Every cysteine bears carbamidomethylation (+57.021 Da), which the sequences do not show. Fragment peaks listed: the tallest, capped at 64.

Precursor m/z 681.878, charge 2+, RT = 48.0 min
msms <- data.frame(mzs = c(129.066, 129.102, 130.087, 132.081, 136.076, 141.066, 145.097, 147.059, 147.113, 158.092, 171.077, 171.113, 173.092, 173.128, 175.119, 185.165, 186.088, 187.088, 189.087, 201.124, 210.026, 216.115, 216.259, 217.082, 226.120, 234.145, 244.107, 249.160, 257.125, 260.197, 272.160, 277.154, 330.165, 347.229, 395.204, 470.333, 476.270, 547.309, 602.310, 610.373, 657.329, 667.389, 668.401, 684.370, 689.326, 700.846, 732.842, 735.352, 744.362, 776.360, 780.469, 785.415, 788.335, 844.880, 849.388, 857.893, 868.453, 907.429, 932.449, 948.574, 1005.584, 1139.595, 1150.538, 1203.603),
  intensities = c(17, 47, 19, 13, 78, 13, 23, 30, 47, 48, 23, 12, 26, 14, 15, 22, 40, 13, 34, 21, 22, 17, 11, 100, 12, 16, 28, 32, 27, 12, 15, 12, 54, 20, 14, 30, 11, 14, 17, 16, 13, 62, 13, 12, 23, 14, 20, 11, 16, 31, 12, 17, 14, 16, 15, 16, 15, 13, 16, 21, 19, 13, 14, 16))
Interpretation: TAANGPAIGPIGPAR
Estimated confidence: 99%
Modified residues: none; Elemental formula: C59H99N19O18; Intensity explained: 16%; Species: Ectocarpus siliculosus; Precursor neutral mass: 1361.741 Da
Ions assigned: 145.097 a2+, 158.092 y1-NH3+, 173.092 b2+, 175.119 y1+, 226.120 b3-H2O+, 610.373 y6+, 667.389 y7+, 780.469 y8+, 1005.584 y11+

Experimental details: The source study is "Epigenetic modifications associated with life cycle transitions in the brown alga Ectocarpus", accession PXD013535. In terms of species, the sample is from Ectocarpus siliculosus. The sample was digested using trypsin. Fragmentation: HCD; instrument: Q Exactive HF-X.